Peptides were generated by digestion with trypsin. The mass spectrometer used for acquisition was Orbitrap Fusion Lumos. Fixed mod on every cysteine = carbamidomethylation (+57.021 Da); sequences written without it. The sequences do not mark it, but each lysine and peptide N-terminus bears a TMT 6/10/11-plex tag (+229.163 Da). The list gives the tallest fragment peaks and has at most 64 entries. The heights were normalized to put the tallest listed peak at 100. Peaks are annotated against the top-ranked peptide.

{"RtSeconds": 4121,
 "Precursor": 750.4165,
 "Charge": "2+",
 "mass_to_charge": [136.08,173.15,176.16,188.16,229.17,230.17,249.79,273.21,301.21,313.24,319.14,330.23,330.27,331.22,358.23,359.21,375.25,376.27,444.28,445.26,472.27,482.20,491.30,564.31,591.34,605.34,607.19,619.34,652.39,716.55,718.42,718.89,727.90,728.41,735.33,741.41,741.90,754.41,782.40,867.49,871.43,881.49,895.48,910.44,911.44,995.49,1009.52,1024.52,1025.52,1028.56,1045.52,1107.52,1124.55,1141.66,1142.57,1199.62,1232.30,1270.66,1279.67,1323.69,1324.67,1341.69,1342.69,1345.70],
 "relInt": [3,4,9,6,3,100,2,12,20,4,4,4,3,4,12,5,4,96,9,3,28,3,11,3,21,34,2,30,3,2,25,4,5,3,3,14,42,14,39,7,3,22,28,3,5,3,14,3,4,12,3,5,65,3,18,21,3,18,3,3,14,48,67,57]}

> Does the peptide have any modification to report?
No, there is none to report.

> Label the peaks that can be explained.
{"376.27": "y1 +K", "491.30": "y2 +D", "605.34": "y3 +N", "718.42": "y4 +I", "881.49": "y5 +Y", "1028.56": "y6 +F", "1199.62": "y8 +GN", "301.21": "b1 +A", "358.23": "b2 +G", "472.27": "b3 +N", "619.34": "b4 +F", "782.40": "b5 +Y", "895.48": "b6 +I", "1009.52": "b7 +N", "1124.55": "b8 +D", "1107.52": "b8-17", "273.21": "a1", "330.23": "a2", "444.28": "a3", "591.34": "a4", "754.41": "a5", "867.49": "a6", "741.41": "precursor-18^2", "741.90": "precursor-17^2", "319.14": "internal GNF", "482.20": "internal GNFY", "136.08": "imm(Y)", "230.17": "whole tag"}

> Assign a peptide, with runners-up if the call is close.
AGNFYINDK, 0.99

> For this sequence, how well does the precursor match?
m/z calculated: 750.4166. Resulting error: -0.1 ppm.